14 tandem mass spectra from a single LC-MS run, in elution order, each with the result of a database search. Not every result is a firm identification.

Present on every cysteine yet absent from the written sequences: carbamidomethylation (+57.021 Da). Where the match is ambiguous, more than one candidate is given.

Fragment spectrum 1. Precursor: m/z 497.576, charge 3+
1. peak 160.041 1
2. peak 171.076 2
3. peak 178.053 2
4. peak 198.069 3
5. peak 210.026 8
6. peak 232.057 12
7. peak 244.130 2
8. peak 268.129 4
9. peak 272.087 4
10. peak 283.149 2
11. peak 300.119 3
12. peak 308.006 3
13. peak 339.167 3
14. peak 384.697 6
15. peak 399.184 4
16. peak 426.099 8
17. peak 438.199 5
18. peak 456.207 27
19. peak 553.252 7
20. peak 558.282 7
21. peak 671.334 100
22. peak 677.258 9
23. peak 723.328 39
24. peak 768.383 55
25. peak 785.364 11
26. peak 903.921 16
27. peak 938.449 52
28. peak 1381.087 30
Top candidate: KSSPSPSPPPPSYY, 0.60
Identified fragments: 244.130 is b5²⁺ | 384.697 is b8²⁺ | 671.334 is b7 | 723.328 is y6 | 768.383 is b8

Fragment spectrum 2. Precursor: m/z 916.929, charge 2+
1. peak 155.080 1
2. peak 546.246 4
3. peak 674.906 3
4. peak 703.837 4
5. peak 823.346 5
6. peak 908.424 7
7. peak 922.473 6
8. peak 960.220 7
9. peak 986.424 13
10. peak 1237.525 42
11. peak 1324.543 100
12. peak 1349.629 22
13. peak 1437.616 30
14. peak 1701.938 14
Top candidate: GPIQISHNYNYGPCGR, 0.90
Elemental formula: C79H117N25O24S
Bonds covered: 7 of 15
Identified fragments: 155.080 is b2 | 546.246 is y5 | 823.346 is y7 | 908.424 is prec-NH3²⁺ | 986.424 is y8 | 1237.525 is y10 | 1324.543 is y11 | 1437.616 is y12

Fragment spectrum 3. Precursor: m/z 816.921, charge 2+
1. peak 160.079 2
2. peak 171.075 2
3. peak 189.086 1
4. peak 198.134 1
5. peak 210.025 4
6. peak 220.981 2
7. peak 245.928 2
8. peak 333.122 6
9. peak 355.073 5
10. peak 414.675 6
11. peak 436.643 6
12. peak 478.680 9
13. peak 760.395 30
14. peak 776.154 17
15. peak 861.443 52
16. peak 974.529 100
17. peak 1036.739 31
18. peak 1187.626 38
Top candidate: M[Oxidation]GQLNVLTGTQGEIR, 0.90
Elemental formula: C67H117N21O24S
Bonds covered: 5 of 14
Identified fragments: 333.122 is b3 | 760.395 is y7 | 861.443 is y8 | 974.529 is y9 | 1187.626 is y11

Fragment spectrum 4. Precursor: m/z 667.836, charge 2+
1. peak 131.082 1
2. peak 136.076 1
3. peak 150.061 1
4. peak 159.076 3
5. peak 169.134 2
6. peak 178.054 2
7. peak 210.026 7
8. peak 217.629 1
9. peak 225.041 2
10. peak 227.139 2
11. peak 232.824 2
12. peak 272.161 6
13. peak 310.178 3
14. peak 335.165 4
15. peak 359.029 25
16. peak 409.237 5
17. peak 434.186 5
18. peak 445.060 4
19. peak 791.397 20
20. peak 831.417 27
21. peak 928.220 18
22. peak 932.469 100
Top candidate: SALMTSAYTVYK, 0.99
Elemental formula: C60H95N13O19S
Bonds covered: 6 of 11
Identified fragments: 131.082 is a2 | 136.076 is imm. Y | 159.076 is b2 | 272.161 is b3 | 310.178 is y2 | 409.237 is y3 | 831.417 is y7 | 932.469 is y8

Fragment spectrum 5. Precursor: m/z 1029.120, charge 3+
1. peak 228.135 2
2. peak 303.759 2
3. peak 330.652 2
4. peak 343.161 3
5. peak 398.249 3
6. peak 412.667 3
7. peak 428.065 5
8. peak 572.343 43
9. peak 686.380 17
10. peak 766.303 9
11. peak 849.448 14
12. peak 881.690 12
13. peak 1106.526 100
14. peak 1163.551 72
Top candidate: NIDYACGAGADCTPITQNGPCYNPNTIK, 0.90
Elemental formula: C128H197N37O46S3
Bonds covered: 7 of 27
Identified fragments: 228.135 is b2 | 343.161 is b3 | 572.343 is y5 | 686.380 is y6 | 849.448 is y7 | 1106.526 is y9 | 1163.551 is y10

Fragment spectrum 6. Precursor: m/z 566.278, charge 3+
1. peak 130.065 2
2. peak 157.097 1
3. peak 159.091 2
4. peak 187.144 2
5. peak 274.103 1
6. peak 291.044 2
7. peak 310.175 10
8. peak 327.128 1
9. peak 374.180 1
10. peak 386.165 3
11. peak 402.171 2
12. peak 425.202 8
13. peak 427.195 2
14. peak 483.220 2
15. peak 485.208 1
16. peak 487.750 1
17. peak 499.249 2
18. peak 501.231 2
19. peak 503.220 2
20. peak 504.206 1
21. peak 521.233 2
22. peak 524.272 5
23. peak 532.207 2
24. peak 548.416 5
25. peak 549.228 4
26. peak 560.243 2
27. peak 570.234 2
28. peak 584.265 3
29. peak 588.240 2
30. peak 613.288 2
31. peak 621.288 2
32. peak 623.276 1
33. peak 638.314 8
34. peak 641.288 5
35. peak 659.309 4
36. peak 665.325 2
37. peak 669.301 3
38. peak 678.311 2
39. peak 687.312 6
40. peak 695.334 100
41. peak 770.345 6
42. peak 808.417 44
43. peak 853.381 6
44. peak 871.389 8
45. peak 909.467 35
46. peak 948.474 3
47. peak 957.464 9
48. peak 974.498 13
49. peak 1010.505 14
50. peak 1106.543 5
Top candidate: VGESAGWTTIGNVDYK, 0.99
Elemental formula: C75H113N19O26
Bonds covered: 10 of 15
Identified fragments: 157.097 is b2 | 159.091 is imm. W | 274.103 is GES internal | 310.175 is y2 | 386.165 is GNVD internal | 425.202 is y3 | 483.220 is b6-H2O | 501.231 is b6 | 524.272 is y4 | 621.288 is y5-NH3 | 638.314 is y5 | 659.309 is a7 | 669.301 is b7-H2O | 678.311 is y6-NH3 | 687.312 is b7 | 695.334 is y6 | 770.345 is b8-H2O | 808.417 is y7 | 871.389 is b9-H2O | 909.467 is y8 | 1010.505 is y9

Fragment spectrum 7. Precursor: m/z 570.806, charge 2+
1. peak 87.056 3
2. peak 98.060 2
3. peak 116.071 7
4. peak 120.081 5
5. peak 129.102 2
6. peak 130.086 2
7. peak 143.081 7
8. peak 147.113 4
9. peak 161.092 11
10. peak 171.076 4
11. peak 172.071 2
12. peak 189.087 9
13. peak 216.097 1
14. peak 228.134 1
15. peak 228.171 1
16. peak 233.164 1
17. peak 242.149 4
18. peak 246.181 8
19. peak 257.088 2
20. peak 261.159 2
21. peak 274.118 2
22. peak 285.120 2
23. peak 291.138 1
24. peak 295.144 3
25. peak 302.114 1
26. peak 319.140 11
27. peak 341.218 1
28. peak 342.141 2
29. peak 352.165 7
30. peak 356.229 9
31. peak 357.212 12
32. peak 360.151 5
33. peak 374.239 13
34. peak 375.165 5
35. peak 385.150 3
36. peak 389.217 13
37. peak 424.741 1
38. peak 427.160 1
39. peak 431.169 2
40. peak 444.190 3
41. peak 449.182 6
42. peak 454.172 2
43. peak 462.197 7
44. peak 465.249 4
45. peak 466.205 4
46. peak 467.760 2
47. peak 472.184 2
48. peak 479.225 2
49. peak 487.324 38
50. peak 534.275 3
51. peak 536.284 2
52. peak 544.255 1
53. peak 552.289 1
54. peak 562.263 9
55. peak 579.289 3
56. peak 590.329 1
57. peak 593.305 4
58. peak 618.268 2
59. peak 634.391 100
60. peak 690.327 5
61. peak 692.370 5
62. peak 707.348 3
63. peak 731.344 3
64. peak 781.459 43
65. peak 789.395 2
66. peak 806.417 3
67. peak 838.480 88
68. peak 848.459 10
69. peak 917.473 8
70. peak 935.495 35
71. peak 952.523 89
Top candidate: STNGFFLQVK, 0.99
Elemental formula: C53H81N13O15
Bonds covered: 8 of 9
Identified fragments: 87.056 is imm. N | 120.081 is imm. F | 129.102 is y1-H2O | 130.086 is y1-NH3 | 147.113 is y1 | 161.092 is a2 | 171.076 is b2-H2O | 172.071 is NG internal | 189.087 is b2 | 216.097 is TN internal | 228.134 is QV internal | 228.171 is y2-H2O | 233.164 is FL-CO internal | 242.149 is LQ internal | 246.181 is y2 | 261.159 is FL internal | 285.120 is b3-H2O | 295.144 is FF internal | 319.140 is NGF internal | 341.218 is LQV internal | 342.141 is b4-H2O | 352.165 is GFF internal | 356.229 is y3-H2O | 357.212 is y3-NH3 | 360.151 is b4 | 374.239 is y3 | 389.217 is FLQ internal | 465.249 is GFFL internal | 466.205 is NGFF internal | 487.324 is y4 | 536.284 is FFLQ internal | 634.391 is y5 | 781.459 is y6 | 838.480 is y7 | 935.495 is y8-NH3 | 952.523 is y8

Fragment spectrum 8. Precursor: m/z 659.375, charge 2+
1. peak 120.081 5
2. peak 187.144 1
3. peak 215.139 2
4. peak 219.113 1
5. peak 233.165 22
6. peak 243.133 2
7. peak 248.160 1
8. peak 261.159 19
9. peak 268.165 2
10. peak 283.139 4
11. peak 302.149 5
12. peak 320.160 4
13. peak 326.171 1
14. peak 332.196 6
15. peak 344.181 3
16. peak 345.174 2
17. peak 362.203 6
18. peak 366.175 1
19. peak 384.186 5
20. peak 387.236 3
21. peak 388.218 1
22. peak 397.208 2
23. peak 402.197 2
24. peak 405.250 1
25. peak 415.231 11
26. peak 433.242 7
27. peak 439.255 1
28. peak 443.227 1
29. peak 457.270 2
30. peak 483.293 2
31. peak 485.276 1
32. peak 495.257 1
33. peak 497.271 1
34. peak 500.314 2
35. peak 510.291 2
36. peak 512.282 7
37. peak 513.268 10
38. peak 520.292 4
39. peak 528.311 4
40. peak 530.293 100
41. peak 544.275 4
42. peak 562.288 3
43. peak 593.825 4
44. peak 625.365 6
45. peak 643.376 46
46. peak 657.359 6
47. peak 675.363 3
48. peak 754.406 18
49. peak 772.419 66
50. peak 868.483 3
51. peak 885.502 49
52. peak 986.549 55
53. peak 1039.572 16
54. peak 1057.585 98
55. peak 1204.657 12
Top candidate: IFATLELPANTK, 0.99
Elemental formula: C61H100N14O18
Bonds covered: 10 of 11
Identified fragments: 120.081 is imm. F | 187.144 is TL-CO internal | 215.139 is TL internal | 219.113 is FA internal | 233.165 is a2 | 243.133 is LE internal | 248.160 is y2 | 261.159 is b2 | 283.139 is PAN internal | 302.149 is FAT-H2O internal | 320.160 is FAT internal | 326.171 is TLE-H2O internal | 332.196 is b3 | 344.181 is TLE internal | 345.174 is y3-NH3 | 362.203 is y3 | 384.186 is PANT internal | 405.250 is a4 | 415.231 is b4-H2O | 433.242 is b4 | 512.282 is y5-H2O | 513.268 is y5-NH3 | 520.292 is y10-H2O²⁺ | 530.293 is y5 | 593.825 is y11-H2O²⁺ | 625.365 is y6-H2O | 643.376 is y6 | 657.359 is b6-H2O | 675.363 is b6 | 754.406 is y7-H2O | 772.419 is y7 | 868.483 is y8-NH3 | 885.502 is b8 | 986.549 is y9 | 1039.572 is y10-H2O | 1057.585 is y10 | 1204.657 is y11

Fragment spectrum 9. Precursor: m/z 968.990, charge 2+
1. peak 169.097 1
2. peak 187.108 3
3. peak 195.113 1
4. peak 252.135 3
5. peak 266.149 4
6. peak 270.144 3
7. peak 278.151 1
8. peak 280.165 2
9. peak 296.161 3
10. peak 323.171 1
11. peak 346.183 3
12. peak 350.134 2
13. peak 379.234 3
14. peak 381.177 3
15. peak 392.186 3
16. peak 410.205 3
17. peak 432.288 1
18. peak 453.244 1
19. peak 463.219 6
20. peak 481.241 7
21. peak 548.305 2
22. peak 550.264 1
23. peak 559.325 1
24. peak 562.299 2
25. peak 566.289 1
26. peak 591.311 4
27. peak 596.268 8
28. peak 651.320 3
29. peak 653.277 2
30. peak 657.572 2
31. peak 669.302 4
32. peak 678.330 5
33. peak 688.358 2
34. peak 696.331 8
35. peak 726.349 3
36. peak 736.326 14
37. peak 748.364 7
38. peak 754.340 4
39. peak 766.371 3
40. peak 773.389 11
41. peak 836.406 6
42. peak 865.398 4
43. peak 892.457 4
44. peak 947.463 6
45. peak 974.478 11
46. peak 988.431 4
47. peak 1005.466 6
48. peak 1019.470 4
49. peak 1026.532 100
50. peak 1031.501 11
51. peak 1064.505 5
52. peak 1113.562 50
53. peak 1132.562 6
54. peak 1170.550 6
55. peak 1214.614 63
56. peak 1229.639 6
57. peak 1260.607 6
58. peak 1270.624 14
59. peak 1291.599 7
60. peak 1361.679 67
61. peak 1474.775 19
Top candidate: LDYALFTSPGVVVNDNGR, 0.90
Elemental formula: C86H133N23O28
Bonds covered: 8 of 17
Identified fragments: 346.183 is y3 | 350.134 is DYA internal | 392.186 is b3 | 463.219 is b4 | 773.389 is y7 | 1026.532 is y10 | 1113.562 is y11 | 1214.614 is y12 | 1361.679 is y13 | 1474.775 is y14

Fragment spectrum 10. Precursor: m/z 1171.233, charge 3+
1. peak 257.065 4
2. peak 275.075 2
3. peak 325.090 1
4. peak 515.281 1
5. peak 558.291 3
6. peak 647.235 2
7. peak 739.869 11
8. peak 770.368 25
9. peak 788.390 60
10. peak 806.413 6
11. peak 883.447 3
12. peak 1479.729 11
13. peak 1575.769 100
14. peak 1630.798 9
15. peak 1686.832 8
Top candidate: KYPWTCTDIEGITSGVQPPPCQLLPDQGPEK, 0.60
Identified fragments: 558.291 is y5 | 739.869 is y13²⁺ | 770.368 is y7 | 788.390 is y14²⁺ | 883.447 is y8 | 1575.769 is y14 | 1686.832 is y15-NH3

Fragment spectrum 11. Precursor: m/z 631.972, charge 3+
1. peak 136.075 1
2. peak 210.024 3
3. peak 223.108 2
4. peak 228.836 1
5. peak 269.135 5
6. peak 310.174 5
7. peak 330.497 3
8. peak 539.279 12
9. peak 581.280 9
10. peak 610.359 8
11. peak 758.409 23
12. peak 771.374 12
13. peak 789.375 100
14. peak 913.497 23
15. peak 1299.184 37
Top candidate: GPTVFNFGDGLSYTQYK, 0.60
Identified fragments: 136.075 is imm. Y | 310.174 is y2 | 539.279 is y4 | 771.374 is y6-H2O | 789.375 is y6

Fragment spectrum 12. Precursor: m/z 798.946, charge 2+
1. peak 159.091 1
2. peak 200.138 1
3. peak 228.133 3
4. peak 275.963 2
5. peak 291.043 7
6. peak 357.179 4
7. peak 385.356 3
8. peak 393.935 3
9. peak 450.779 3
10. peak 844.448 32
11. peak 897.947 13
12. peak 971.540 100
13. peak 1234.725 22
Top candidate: NLEVGIPSLLEDGIK, 0.60
Identified fragments: 200.138 is a2 | 228.133 is b2 | 357.179 is b3 | 971.540 is y9

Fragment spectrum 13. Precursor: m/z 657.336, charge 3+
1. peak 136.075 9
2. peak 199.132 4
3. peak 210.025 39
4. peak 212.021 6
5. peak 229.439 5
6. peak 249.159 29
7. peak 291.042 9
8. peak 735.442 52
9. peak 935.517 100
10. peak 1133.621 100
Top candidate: YLFSDPNPTAEILFGGTK, 0.60
Identified fragments: 136.075 is imm. Y | 249.159 is a2 | 735.442 is y7 | 935.517 is y9 | 1133.621 is y11

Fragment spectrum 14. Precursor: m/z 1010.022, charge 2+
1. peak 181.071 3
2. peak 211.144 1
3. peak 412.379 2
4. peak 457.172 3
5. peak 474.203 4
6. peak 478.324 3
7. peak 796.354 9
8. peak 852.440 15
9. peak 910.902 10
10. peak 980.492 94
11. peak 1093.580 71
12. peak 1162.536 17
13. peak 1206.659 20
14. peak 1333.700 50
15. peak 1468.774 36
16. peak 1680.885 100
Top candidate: LPEPDFNLIQLNTMFAR, 0.90
Elemental formula: C92H143N23O26S
Bonds covered: 5 of 16
Identified fragments: 211.144 is b2 | 796.354 is b7-NH3 | 852.440 is y7 | 980.492 is y8 | 1093.580 is y9 | 1206.659 is y10

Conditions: Protease: trypsin. Instrument used: Q Exactive.